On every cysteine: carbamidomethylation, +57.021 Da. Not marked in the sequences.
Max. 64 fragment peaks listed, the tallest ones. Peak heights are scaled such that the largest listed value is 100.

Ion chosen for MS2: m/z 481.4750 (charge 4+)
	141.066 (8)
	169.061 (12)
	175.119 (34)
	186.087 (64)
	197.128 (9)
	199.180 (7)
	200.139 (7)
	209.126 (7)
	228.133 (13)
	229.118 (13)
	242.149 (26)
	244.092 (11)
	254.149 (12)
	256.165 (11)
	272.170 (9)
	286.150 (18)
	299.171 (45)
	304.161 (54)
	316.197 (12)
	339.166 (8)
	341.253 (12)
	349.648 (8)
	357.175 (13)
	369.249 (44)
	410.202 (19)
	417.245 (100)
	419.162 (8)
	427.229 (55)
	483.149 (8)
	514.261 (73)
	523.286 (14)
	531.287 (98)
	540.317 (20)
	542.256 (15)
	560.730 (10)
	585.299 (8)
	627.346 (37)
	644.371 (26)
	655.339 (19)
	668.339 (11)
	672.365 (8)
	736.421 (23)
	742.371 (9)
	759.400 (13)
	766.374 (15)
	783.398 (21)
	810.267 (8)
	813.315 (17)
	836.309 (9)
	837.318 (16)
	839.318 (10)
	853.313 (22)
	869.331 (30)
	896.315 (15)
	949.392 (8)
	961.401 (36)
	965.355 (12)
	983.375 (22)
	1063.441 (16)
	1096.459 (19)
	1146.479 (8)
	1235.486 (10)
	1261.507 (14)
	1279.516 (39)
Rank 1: ANLQIDQINTDLNLER, carrying an iron(III) ion in place of three protons (+52.911 Da) at an undetermined site (90%)
Source protein: Myosin-9 (Myh9, Q8VDD5) | Residues: 1755-1770 | Precursor neutral mass: 1921.871 Da
Explained peaks: 169.061 b2-NH3+, 175.119 y1+, 186.087 b2+, 200.139 int(NL-CO), 209.126 y3++, 228.133 int(NL), 229.118 int(DL), 242.149 int(LQ), 286.150 y2-H2O+, 299.171 b3+, 304.161 y2+, 339.166 int(NLE-H2O), 357.175 int(NLE), 410.202 b4-NH3+, 417.245 y3+, 427.229 b4+, 514.261 y4-NH3+, 523.286 b5-NH3+, 531.287 y4+, 540.317 b5+, 627.346 y5-NH3+, 644.371 y5+, 742.371 y6-NH3+, 759.400 y6+, 836.309 b7+, 949.392 b8+, 1063.441 b9+, 1146.479 b10-H2O+, 1261.507 b11-H2O+, 1279.516 b11+

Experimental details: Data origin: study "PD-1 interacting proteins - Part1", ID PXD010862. The sample material stems from Mus musculus. Experimental condition: material: CD4+ effector T cells; extract: Strep-Tactin affinity purification of PD-1 complexes. The proteins underwent trypsin digestion. The mass spectrometer was Orbitrap Fusion Lumos. Multiply charged fragments may be listed at their singly charged m/z, since the data were charge-deconvoluted.